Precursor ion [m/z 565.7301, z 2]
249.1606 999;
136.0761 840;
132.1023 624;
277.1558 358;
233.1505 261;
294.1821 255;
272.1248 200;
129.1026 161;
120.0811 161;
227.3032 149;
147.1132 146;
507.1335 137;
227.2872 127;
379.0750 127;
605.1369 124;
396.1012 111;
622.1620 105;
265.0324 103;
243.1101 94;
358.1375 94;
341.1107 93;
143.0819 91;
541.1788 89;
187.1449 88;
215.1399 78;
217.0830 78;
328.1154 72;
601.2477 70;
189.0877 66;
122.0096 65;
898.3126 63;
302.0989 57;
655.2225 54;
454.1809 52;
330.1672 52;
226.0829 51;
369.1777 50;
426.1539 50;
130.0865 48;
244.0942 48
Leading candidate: YIC(+45.99)DNQDTI
ID confidence: near certain, 99%
Not ruled out: none close
Modifications: methylthio (MMTS) blocking on C3; Calculated mass: 1129.4420 Da; Share of listed intensity explained: 65%; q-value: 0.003; Protein's organism: Bos taurus; Measured neutral mass: 1129.446 Da
Fragment ions: a2 at 249.1606, immonium Y at 136.0761, y1 at 132.1023, b2 at 277.1558, y2 at 233.1505, internal C(+45.99)DNQ at 507.1335, internal C(+45.99)DN at 379.0750, internal C(+45.99)D at 265.0324, internal NQ at 243.1101, internal DNQ at 358.1375, b4 at 541.1788, y2-H2O at 215.1399, internal DT at 217.0830, internal DT-CO at 189.0877, b7 at 898.3126, b5 at 655.2225, y3-H2O at 330.1672, b3 at 426.1539, internal QD at 244.0942

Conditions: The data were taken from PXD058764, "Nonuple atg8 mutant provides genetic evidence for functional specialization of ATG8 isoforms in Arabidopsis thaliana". The sample material stems from Arabidopsis thaliana. Recorded for this sample: strain: Col-0; material: seedlings, 7-day-old; extract: streptavidin pull-down of biotinylated proteins, on-bead trypsin digest. Proteolysis was carried out with trypsin. Acquired on Orbitrap Exploris 480 with HCD.